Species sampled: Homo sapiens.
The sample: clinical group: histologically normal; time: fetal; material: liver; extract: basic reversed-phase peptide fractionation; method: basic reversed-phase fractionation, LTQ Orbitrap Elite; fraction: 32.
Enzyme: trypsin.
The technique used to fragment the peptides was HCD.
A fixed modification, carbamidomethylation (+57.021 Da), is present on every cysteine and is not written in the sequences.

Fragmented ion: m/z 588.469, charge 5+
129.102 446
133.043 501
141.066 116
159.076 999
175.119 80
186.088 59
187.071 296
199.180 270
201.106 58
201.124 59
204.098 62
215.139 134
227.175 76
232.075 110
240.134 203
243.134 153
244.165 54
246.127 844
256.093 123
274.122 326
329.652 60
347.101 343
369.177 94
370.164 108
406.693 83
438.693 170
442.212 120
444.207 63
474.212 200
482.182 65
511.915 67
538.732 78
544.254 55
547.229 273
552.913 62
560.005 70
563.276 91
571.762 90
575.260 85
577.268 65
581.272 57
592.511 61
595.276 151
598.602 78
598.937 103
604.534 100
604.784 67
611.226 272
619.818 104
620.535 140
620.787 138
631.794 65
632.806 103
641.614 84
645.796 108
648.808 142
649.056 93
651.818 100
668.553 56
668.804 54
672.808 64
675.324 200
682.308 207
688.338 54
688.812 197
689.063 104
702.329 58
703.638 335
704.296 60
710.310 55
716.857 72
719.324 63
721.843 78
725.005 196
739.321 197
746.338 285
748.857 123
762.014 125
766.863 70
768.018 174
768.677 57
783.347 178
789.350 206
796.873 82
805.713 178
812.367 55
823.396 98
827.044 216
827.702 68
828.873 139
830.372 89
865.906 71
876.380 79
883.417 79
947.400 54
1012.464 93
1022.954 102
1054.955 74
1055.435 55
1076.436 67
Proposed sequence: DACIIEKGEEHCGHLIEAHKECM[+15.9949]R [very strong]
Mods: oxidation on M23
Elemental formula: C119H192N38O41S4
Theoretical neutral mass: 2937.2990 Da
Share of listed intensity explained: 48%
Protein: Cytochrome c oxidase copper chaperone (COX17, Q14061)
Residues: 34-57
Species: Homo sapiens
Measured neutral mass: 2937.309 Da
Stretches of unproven order: D1-A2, G8-E9, G13-H14, C22-M23
Assigned peaks: [(133.043, "imm. C(cam)"), (159.076, "a2"), (175.119, "y1"), (187.071, "b2"), (347.101, "b3"), (370.164, "y5^2"), (406.693, "y6-CH4SO^2"), (438.693, "y6^2"), (442.212, "y7-CH4SO^2"), (444.207, "int(EKGE)"), (474.212, "y7^2"), (482.182, "y3"), (538.732, "y8^2"), (547.229, "y4-CH4SO"), (552.913, "y13^3"), (563.276, "y9-CH4SO^2"), (595.276, "y9^2"), (598.602, "y14^3"), (598.937, "y14^3+i"), (611.226, "y4"), (619.818, "y10-CH4SO^2"), (641.614, "y15^3"), (651.818, "y10^2"), (675.324, "y5-CH4SO"), (703.638, "y17^3"), (716.857, "y12-CH4SO^2"), (739.321, "y5"), (746.338, "y18^3"), (748.857, "y12^2"), (789.350, "y19^3"), (796.873, "y13-CH4SO^2"), (827.044, "y20^3"), (828.873, "y13^2"), (876.380, "y6"), (883.417, "y7-CH4SO"), (1012.464, "y8-CH4SO"), (1022.954, "b18-H2O^2"), (1054.955, "y17^2")]